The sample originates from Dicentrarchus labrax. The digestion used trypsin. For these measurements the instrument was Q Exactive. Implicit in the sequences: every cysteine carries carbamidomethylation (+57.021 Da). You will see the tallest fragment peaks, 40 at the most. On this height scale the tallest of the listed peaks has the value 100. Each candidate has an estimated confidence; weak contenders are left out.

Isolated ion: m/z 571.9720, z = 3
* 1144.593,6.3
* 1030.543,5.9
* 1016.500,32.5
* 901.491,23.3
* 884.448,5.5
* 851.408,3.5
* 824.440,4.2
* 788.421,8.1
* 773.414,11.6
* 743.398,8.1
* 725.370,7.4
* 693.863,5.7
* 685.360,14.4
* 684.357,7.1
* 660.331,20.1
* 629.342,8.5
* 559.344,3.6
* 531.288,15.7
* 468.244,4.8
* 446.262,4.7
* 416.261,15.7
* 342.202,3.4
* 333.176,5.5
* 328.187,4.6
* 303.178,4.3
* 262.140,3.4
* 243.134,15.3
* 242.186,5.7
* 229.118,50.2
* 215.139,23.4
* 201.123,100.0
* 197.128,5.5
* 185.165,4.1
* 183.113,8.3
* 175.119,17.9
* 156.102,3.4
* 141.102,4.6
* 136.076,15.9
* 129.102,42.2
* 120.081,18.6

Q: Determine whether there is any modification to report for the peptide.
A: None.

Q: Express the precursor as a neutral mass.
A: It comes to 1712.894 Da, via (m/z − 1.00728) × 3.

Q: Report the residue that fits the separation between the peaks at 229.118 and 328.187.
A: It works out to 99.069, which fits valine (V) (residue mass 99.068).

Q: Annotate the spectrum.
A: y(1) (175.119); y(2) (303.178); y(3) (416.261); y(4) (531.288); y(5) (660.331); y(6) (773.414); y(8) (1016.500); y(9) (1144.593); y(10)++ (629.342); y(11)++ (693.863); y(12)++ (743.398); b(2) (229.118); b(3) (328.187); y(7)-NH3 (884.448); a(2) (201.123); internal-EL-CO (215.139); internal-LK (242.186); internal-EL (243.134); internal-LVE (342.202)

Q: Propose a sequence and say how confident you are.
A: DLVELKDQLEDIQR, probability 99%

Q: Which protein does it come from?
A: Uncharacterized protein (LOC127375666, A0A8C4DXN2), residues 13 to 26.

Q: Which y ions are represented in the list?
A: y1, y2, y3, y4, y5, y6, y8, y9, y10, y11 and y12.

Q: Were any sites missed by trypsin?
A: The number of missed sites is 1: after K6.

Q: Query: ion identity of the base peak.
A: What appears at m/z 201.123 is a(2), namely the first 2 residues (DL), charge 1+, minus CO.